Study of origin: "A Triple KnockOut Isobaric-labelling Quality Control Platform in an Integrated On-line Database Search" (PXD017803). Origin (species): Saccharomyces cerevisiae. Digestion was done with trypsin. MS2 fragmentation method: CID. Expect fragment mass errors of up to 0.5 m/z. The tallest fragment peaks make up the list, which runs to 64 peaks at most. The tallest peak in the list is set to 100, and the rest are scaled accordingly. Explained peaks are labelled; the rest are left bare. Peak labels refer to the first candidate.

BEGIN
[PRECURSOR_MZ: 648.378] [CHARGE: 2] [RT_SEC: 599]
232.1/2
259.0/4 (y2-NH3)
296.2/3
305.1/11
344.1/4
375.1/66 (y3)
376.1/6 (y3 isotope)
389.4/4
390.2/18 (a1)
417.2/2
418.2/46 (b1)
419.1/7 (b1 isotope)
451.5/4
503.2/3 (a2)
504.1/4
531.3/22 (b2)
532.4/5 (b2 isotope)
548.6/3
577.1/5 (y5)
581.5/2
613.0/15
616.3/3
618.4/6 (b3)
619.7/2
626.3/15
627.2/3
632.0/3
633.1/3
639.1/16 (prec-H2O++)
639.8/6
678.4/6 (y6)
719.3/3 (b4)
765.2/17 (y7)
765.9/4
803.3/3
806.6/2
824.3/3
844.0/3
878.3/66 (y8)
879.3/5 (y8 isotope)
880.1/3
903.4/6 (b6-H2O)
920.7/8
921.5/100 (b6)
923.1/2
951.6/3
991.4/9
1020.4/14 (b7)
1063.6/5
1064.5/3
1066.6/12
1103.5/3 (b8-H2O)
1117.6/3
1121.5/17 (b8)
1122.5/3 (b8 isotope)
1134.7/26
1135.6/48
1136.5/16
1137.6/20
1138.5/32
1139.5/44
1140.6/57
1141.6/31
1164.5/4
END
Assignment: [iTRAQ8plex]-IISTSDVTR
Est. probability: 0.99
Molecular formula: C48[13C]7H98N15[15N]O19 | Theoretical neutral mass: 1294.7399 Da | Share of listed intensity explained: 51% | Backbone bonds with an ion: 7 of 8 | Residues the ladder does not order: S5-D6